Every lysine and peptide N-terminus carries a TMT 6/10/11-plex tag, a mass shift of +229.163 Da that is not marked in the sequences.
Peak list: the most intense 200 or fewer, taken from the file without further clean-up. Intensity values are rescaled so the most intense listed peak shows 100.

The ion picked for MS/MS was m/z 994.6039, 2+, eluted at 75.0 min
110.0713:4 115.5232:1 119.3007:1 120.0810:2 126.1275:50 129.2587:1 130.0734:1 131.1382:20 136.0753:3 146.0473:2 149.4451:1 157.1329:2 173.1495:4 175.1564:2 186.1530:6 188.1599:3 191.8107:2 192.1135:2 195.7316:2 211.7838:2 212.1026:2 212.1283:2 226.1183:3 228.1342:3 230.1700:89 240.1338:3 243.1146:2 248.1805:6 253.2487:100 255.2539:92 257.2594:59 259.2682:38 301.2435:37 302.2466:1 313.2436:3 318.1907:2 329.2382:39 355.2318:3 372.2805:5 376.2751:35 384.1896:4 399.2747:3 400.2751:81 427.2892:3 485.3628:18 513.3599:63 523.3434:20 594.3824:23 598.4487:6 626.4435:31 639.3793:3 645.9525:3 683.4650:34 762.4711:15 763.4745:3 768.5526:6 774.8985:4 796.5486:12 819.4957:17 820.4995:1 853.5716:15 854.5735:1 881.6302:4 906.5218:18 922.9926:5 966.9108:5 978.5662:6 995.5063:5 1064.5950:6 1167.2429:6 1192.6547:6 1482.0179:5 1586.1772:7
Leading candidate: VALLGLGASASGPAAFK (prob. 0.99)
Explained intensity: 62%
Order not shown by the fragments: S9-A10, P13-A14
Peak assignments:
m/z 120.08: imm. F
m/z 126.13: reporter ion
m/z 131.14: reporter ion
m/z 226.12: GPA internal
m/z 228.13: GLG internal
m/z 230.17: intact tag
m/z 240.13: PAA internal
m/z 301.24: a1
m/z 302.25: a1+i
m/z 329.24: b1
m/z 355.23: ALLG internal
m/z 372.28: a2
m/z 376.28: y1
m/z 400.28: b2
m/z 485.36: a3
m/z 513.36: b3
m/z 523.34: y2
m/z 594.38: y3
m/z 598.45: a4
m/z 626.44: b4
m/z 683.47: b5
m/z 762.47: y5
m/z 763.47: y5+i
m/z 768.55: a6
m/z 796.55: b6
m/z 819.50: y6
m/z 820.50: y6+i
m/z 853.57: b7
m/z 854.57: b7+i
m/z 906.52: y7
m/z 1064.60: y9
m/z 1192.65: y11

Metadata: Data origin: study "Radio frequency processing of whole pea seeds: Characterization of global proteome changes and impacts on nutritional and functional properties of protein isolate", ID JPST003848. Sample origin: Lathyrus oleraceus subsp. oleraceus. Proteins were proteolysed with trypsin. Source instrument: Q Exactive.